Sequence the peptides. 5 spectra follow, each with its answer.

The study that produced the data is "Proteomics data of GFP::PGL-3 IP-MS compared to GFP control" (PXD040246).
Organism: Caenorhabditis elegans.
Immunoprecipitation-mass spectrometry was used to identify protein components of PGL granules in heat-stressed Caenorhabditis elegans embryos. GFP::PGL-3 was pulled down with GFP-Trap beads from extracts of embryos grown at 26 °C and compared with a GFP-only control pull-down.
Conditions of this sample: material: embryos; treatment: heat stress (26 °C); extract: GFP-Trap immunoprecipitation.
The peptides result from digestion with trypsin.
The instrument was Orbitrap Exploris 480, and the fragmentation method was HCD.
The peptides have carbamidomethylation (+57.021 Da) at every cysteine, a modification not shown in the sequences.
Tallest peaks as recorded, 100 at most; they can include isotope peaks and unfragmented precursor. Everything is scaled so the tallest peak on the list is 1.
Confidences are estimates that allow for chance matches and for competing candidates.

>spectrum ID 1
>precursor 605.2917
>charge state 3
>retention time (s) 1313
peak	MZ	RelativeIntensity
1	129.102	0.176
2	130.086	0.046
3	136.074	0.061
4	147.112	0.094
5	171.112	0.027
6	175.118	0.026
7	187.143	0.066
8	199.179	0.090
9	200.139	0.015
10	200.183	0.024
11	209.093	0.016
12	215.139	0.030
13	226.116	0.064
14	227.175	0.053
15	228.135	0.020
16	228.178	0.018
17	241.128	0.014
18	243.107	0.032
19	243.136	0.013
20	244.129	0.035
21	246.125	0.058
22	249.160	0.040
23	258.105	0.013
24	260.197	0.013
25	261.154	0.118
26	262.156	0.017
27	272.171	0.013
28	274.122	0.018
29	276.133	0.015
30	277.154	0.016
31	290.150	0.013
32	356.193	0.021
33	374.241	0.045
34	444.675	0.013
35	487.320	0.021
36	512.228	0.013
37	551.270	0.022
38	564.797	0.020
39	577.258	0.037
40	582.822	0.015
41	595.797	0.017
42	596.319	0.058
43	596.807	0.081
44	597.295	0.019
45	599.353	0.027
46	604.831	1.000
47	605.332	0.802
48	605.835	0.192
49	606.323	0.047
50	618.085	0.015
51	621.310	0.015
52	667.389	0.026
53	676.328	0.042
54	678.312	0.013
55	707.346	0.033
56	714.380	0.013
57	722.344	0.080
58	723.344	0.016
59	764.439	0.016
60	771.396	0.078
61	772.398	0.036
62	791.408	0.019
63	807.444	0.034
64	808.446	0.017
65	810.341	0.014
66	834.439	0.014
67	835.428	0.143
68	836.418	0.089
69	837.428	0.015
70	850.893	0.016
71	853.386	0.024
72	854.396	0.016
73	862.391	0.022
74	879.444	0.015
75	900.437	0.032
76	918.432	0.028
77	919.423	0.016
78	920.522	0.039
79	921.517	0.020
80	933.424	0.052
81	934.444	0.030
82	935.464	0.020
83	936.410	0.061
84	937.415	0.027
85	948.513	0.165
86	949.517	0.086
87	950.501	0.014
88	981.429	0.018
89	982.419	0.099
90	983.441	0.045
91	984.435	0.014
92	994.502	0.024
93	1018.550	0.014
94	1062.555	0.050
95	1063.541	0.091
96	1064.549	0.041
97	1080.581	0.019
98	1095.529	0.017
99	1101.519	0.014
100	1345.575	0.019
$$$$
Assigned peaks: 129.10 (y1-H2O) | 130.09 (y1-NH3) | 147.11 (y1) | 171.11 (b2) | 260.20 (y2) | 356.19 (b4) | 551.27 (y10++) | 599.35 (y5) | 714.38 (y6) | 771.40 (y7) | 772.40 (y7 iso1) | 850.89 (y16++) | 900.44 (y8) | 1101.52 (y10) | 1345.58 (y12)
Best candidate: IGANIDESNEGDTTHLK, 90%
Chemical formula: C74H120N22O31 | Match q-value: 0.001 | Residues the ladder does not order: A3-N4, D6-E7, S8-N9, T13-H15

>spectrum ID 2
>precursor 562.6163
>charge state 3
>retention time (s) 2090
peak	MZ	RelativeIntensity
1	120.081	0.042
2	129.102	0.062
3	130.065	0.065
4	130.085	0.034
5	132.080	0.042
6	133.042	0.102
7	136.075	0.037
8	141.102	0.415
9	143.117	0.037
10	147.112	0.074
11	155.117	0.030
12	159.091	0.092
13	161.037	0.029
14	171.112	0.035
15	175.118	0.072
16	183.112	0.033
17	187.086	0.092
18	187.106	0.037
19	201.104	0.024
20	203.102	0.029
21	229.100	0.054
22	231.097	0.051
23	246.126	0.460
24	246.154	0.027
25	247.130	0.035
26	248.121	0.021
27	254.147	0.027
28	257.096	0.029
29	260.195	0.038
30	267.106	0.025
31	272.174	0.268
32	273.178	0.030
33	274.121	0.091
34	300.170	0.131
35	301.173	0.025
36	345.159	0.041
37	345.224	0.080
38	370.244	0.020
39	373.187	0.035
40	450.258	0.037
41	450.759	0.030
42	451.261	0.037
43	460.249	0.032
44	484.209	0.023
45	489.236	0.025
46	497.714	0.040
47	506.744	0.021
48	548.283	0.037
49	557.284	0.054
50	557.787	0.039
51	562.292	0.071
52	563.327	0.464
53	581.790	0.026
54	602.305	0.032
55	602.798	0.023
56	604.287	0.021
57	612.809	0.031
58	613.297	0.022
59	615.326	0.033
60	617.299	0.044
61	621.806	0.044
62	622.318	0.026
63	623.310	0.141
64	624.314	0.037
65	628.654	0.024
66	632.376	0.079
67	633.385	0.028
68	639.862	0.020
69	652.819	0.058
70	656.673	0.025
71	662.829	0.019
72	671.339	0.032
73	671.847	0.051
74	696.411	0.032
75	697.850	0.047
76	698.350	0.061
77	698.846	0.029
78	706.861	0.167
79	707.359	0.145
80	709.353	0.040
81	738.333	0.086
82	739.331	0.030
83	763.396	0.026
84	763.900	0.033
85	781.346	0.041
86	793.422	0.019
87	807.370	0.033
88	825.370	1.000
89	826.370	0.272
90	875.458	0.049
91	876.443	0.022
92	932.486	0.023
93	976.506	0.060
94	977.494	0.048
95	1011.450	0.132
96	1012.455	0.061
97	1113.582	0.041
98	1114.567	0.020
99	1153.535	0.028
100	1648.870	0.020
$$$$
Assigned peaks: 120.08 (F immonium) | 129.10 (y1-H2O) | 130.09 (y1-NH3) | 133.04 (a1) | 147.11 (y1) | 246.13 (a2) | 247.13 (a2 iso1) | 260.20 (y2) | 274.12 (b2) | 345.16 (b3) | 370.24 (y3-H2O) | 373.19 (int. PFQ) | 548.28 (y9-H2O++) | 557.28 (y9++) | 557.79 (y9++ iso1) | 612.81 (y10-H2O++) | 613.30 (y10-NH3++) | 621.81 (y10++) | 632.38 (y5) | 662.83 (y11-NH3++) | 671.34 (y11++) | 697.85 (y12-H2O++) | 698.35 (y12-NH3++) | 698.85 (y12-NH3++ iso1) | 706.86 (y12++) | 707.36 (y12++ iso1) | 763.40 (y13++) | 763.90 (y13++ iso1) | 875.46 (y7) | 976.51 (y8) | 1113.58 (y9)
Best candidate: CLAVEHTNEPFQIK, 99%
Chemical formula: C74H116N20O23S | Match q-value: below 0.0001 | Residues the ladder does not order: N8-E9, P10-Q12

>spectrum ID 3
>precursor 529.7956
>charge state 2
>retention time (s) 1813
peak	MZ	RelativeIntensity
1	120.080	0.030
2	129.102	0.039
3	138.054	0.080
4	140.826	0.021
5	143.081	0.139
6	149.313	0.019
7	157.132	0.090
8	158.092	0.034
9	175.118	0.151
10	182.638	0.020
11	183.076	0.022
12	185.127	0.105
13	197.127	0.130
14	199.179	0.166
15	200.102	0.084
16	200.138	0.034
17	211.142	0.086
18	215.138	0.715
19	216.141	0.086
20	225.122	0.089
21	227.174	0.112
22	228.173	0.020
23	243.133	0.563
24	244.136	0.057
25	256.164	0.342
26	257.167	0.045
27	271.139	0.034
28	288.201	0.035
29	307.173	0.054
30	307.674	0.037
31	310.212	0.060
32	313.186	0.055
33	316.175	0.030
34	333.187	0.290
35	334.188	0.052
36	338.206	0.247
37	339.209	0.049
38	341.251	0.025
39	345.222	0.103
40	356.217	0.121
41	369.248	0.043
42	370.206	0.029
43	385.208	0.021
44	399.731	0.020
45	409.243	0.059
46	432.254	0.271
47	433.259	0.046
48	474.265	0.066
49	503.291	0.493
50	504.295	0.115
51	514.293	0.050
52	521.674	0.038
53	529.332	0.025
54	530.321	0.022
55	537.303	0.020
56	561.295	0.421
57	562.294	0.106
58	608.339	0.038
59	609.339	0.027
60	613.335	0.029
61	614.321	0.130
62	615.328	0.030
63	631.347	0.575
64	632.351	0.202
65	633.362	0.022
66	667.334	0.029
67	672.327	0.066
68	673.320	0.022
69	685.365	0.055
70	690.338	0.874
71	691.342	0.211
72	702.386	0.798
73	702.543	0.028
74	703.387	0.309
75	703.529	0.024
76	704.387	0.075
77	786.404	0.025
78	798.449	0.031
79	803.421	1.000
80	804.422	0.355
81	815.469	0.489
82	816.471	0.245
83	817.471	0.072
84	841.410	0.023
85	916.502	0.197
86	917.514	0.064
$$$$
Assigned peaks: 143.08 (b2) | 158.09 (y1-NH3) | 175.12 (y1) | 228.17 (a3) | 256.16 (b3) | 257.17 (b3 iso1) | 288.20 (y2) | 338.21 (int. ILE-H2O) | 339.21 (int. ILE-H2O iso1) | 341.25 (a4) | 345.22 (y3) | 356.22 (int. ILE) | 369.25 (b4) | 474.27 (y4) | 561.30 (y5) | 562.29 (y5 iso1) | 672.33 (y6-H2O) | 690.34 (y6) | 691.34 (y6 iso1) | 803.42 (y7) | 804.42 (y7 iso1) | 916.50 (y8)
Best candidate: AAILESEGIR, 99%
Chemical formula: C45H79N13O16 | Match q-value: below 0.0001 | Residues the ladder does not order: none

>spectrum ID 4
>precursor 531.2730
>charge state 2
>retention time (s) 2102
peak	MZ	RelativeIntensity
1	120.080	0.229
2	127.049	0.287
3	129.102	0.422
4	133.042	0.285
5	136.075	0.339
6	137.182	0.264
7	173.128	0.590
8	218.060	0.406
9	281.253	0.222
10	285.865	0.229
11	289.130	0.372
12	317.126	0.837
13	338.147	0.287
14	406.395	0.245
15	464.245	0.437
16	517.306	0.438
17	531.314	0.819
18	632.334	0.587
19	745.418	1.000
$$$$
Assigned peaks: 133.04 (a1) | 218.06 (b2) | 289.13 (a3) | 317.13 (b3) | 517.31 (y5) | 632.33 (y6) | 745.42 (y7)
Best candidate: CGVLDTIGAR, 90%
Chemical formula: C43H76N14O15S | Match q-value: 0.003 | Residues the ladder does not order: C1-G2, T6-R10

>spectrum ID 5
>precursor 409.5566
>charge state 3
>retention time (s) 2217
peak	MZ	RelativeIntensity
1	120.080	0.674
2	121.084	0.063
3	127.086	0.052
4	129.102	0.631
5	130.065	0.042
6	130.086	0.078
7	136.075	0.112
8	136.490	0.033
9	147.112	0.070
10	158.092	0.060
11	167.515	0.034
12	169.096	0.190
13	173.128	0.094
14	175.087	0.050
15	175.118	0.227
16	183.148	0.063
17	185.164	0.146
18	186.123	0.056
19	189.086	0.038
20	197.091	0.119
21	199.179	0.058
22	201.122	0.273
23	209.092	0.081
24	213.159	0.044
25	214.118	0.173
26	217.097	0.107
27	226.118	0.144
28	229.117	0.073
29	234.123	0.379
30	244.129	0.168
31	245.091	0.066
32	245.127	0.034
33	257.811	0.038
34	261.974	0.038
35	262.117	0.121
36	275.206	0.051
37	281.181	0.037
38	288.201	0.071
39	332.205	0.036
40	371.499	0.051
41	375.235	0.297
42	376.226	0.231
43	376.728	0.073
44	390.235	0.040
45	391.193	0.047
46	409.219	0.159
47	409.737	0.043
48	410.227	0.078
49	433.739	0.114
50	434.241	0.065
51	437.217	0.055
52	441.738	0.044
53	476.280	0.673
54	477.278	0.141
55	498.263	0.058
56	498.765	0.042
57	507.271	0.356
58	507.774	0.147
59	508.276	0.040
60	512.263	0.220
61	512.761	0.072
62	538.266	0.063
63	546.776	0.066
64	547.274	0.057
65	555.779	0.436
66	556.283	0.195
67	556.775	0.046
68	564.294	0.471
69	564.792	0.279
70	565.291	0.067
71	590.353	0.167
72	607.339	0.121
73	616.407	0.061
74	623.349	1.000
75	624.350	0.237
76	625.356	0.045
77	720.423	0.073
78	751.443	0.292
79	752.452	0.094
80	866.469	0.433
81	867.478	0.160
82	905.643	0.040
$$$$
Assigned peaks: 120.08 (F immonium) | 121.08 (F immonium iso1) | 158.09 (y1-NH3) | 173.13 (int. SL-CO) | 175.12 (y1) | 186.12 (a2) | 189.09 (int. TS) | 197.09 (b2-NH3) | 201.12 (int. SL) | 214.12 (b2) | 234.12 (int. NF-CO) | 244.13 (int. DK) | 262.12 (int. NF) | 288.20 (y2) | 375.24 (y3) | 376.23 (y6++) | 376.73 (y6++ iso1) | 391.19 (int. FDK) | 433.74 (y7++) | 434.24 (y7++ iso1) | 476.28 (y4) | 498.26 (y8-H2O++) | 498.77 (y8-H2O++ iso1) | 507.27 (y8++) | 507.77 (y8++ iso1) | 508.28 (y8++ iso2) | 538.27 (int. FDKF) | 555.78 (y9-NH3++) | 556.28 (y9-NH3++ iso1) | 564.29 (y9++) | 564.79 (y9++ iso1) | 565.29 (y9++ iso2) | 623.35 (y5) | 624.35 (y5 iso1) | 625.36 (y5 iso2) | 751.44 (y6) | 752.45 (y6 iso1) | 866.47 (y7) | 867.48 (y7 iso1)
Best candidate: VNFDKFTSLR, 99%
Chemical formula: C56H87N15O16 | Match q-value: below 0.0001 | Residues the ladder does not order: none